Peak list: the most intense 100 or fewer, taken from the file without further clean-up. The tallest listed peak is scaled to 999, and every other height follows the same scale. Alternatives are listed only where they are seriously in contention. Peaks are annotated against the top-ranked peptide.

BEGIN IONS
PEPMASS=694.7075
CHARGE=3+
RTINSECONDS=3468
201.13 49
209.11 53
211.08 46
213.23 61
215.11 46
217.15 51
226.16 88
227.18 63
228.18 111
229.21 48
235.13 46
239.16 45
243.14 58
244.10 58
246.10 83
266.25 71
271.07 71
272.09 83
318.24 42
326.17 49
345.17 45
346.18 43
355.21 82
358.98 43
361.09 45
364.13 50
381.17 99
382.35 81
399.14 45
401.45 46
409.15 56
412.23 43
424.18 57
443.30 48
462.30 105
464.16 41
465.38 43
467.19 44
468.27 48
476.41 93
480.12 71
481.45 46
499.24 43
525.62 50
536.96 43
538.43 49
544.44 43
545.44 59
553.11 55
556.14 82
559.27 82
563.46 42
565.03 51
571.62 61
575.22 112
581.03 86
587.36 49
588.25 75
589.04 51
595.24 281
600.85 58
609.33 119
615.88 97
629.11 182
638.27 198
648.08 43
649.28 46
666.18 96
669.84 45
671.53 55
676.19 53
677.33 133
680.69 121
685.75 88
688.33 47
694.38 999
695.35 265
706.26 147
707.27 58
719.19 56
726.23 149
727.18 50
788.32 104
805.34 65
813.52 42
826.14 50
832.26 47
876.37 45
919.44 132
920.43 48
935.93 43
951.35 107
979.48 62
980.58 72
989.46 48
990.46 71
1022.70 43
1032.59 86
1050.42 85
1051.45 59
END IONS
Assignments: 243.14 is b4++; 246.10 is y2; 361.09 is y3; 412.23 is b8++; 462.30 is y4; 476.41 is b10++; 525.62 is b11++; 556.14 is b5; 575.22 is y5; 595.24 is y11++; 706.26 is y6; 707.27 is y6 M+1; 726.23 is b7; 727.18 is b7 M+1; 805.34 is y7; 876.37 is b9-H2O; 919.44 is y8; 920.43 is y8 M+1; 951.35 is b10; 1032.59 is y9; 1050.42 is b11; 1051.45 is b11 M+1
Top hit: AFEHAGLPAGVLNVMLTDVK, probability 99%
Mods: none; Formula: C94H152N24O27S; Theoretical neutral mass: 2081.0979 Da; Backbone bonds with an ion: 14 of 19; Taxon: Bacillus subtilis; Residues whose order the peaks leave open: A1-H4, G6-L7, V19-K20

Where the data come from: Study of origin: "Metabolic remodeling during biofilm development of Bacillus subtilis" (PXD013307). The specimen is from Bacillus subtilis subsp. subtilis NCIB 3610 = ATCC 6051 = DSM 10. Conditions of this sample: strain: NCIB 3610; material: pellicle biofilm cells; time: 32 h. Digestion enzyme: trypsin. Fragmentation by HCD. Fragment masses are of low resolution, good to about 0.5 m/z.